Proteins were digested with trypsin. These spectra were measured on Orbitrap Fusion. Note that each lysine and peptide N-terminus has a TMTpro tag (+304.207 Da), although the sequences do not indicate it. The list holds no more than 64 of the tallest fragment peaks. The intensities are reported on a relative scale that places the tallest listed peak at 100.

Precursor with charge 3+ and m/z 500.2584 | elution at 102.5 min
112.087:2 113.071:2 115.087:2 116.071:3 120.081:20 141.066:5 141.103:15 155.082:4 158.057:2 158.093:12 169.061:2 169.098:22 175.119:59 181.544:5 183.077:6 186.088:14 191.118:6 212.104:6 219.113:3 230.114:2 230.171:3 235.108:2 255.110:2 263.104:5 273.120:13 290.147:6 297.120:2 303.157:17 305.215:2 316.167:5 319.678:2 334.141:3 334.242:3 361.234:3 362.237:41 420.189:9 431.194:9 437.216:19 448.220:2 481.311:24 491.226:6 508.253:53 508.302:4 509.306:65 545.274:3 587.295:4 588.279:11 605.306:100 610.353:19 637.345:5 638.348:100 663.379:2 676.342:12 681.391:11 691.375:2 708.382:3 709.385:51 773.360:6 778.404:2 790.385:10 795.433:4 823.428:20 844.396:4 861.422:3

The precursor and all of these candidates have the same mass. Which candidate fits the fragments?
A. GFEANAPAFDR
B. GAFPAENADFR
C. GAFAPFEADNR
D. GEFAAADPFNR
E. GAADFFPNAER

Chosen: A (GFEANAPAFDR).

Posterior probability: 0.99
Marked peaks:
112.09,immonium R-NH3
120.08,immonium F
141.10,AP-CO internal
158.09,y1-NH3
169.10,AP internal
175.12,y1
186.09,AN internal
219.11,y3^2+
235.11,FD-CO internal
263.10,FD internal
273.12,y2-NH3
290.15,y2
303.16,y5^2+
305.22,cleaved tag
316.17,PAF internal
334.14,AFD internal
334.24,a1
362.24,b1
420.19,y3-NH3
431.19,PAFD internal
437.22,y3
481.31,a2
491.23,y4-NH3
508.25,y4
509.31,b2
587.30,y5-H2O
588.28,y5-NH3
605.31,y5
610.35,a3
638.35,b3
676.34,y6
681.39,a4
691.38,b4-H2O
709.39,b4
773.36,y7-NH3
790.39,y7
795.43,a5
823.43,b5
844.40,y8-NH3
861.42,y8